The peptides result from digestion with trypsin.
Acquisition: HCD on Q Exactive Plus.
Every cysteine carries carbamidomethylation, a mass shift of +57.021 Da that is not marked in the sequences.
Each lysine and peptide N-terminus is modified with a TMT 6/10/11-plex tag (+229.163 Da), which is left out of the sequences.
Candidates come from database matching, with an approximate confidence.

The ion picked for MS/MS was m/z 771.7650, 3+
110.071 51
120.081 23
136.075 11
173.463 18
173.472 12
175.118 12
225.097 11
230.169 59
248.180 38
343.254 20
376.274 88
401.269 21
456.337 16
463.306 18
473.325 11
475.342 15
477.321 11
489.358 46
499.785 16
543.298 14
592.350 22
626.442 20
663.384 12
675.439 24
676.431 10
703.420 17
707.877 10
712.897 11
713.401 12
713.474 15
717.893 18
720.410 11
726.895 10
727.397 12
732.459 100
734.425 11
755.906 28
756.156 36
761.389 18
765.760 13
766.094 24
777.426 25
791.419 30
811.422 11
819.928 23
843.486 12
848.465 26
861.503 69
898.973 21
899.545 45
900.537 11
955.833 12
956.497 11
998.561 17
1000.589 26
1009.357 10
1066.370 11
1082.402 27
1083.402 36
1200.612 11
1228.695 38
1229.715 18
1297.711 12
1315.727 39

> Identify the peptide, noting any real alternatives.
{"LIGLSAN(+0.98)TLDSHEGWIK": "very high, 98%"}

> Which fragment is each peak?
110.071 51 imm. H
120.081 23 unassigned
136.075 11 unassigned
173.463 18 unassigned
173.472 12 unassigned
175.118 12 unassigned
225.097 11 SH internal
230.169 59 intact tag
248.180 38 unassigned
343.254 20 b1
376.274 88 y1
401.269 21 unassigned
456.337 16 b2
463.306 18 unassigned
473.325 11 unassigned
475.342 15 unassigned
477.321 11 unassigned
489.358 46 y2
499.785 16 y6²⁺
543.298 14 y7²⁺
592.350 22 unassigned
626.442 20 b4
663.384 12 unassigned
675.439 24 y3
676.431 10 unassigned
703.420 17 unassigned
707.877 10 y10²⁺
712.897 11 unassigned
713.401 12 unassigned
713.474 15 b5
717.893 18 b12-H2O²⁺
720.410 11 unassigned
726.895 10 b12²⁺
727.397 12 b12²⁺ isotope
732.459 100 y4
734.425 11 unassigned
755.906 28 unassigned
756.156 36 unassigned
761.389 18 unassigned
765.760 13 precursor-H2O³⁺
766.094 24 precursor-NH3³⁺
777.426 25 unassigned
791.419 30 b13²⁺
811.422 11 b14-NH3²⁺
819.928 23 b14²⁺
843.486 12 y5-H2O
848.465 26 unassigned
861.503 69 y5
898.973 21 unassigned
899.545 45 b7
900.537 11 unassigned
955.833 12 unassigned
956.497 11 unassigned
998.561 17 y6
1000.589 26 b8
1009.357 10 unassigned
1066.370 11 unassigned
1082.402 27 unassigned
1083.402 36 unassigned
1200.612 11 y8
1228.695 38 b10
1229.715 18 unassigned
1297.711 12 b11-H2O
1315.727 39 b11

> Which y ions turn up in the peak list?
y1, y2, y3, y4, y5, y6, y7, y8 and y10.

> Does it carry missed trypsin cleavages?
Zero missed sites.

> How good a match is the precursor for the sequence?
Referenced to the computed m/z of 771.7667, the error is -2.2 ppm.

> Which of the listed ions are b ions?
b1, b2, b4, b5, b7, b8, b10, b11, b12, b13 and b14.